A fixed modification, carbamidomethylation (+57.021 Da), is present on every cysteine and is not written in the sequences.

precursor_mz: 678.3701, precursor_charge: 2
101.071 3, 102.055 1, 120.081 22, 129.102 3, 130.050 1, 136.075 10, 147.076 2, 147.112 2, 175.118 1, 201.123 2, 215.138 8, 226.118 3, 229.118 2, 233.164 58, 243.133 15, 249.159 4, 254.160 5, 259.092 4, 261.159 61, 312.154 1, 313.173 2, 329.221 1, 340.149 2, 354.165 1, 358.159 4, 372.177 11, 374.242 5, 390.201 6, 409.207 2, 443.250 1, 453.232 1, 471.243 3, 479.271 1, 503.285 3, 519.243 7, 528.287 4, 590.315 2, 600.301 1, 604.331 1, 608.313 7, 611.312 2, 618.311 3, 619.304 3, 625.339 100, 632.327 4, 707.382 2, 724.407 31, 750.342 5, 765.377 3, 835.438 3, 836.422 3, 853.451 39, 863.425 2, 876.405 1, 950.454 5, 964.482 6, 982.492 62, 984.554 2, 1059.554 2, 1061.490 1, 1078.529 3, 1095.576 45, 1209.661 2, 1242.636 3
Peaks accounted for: y1 +Q = 147.08; y4 +RPQ = 528.29; y5 +P = 625.34; y5++ = 313.17; y6 +V = 724.41; y7 +E = 853.45; y8 +E = 982.49; y9 +I = 1095.58; y10 +F = 1242.64; b2 +LF = 261.16; b3 +I = 374.24; b4 +E = 503.29; b5 +E = 632.33; b8 +VPR = 984.55; b10 +PQ = 1209.66; y1-NH3 = 130.05; y5-NH3 = 608.31; y6-NH3 = 707.38; y7-H2O = 835.44; y7-NH3 = 836.42; y8-H2O = 964.48; a2 = 233.16; a5 = 604.33; int(EV-CO) = 201.12; int(IE-CO) = 215.14; int(PQ) = 226.12; int(EV) = 229.12; int(IE) = 243.13; int(PR) = 254.16; int(EE) = 259.09; int(EEV-H2O) = 340.15; int(IEE-H2O) = 354.17; int(EEV) = 358.16; int(IEE) = 372.18; int(FIE) = 390.20; int(IEEV) = 471.24; int(PRPQ) = 479.27; int(FIEE) = 519.24; Imm-Q = 101.07; Imm-E = 102.06; Imm-F = 120.08
Proposed sequence: LFIEEVPRPQQ
Match confidence: firm
Molecular formula: C62H98N16O18
Monoisotopic mass: 1354.7245 Da
Precursor mass error: +0.8 ppm
Backbone bonds with an ion: 9 of 10
Protein match: Collagen triple helix repeat-containing protein 1-like (LOC116288193, A0A6P8H5V9)
Residues the ladder does not order: P9-Q10

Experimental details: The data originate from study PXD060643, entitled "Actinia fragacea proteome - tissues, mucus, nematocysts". Species: Actinia fragacea. Sample conditions: material: nematocysts; extract: SDT buffer protein extract, trypsin digest. Proteolysis: trypsin. Acquisition was done on Q Exactive HF.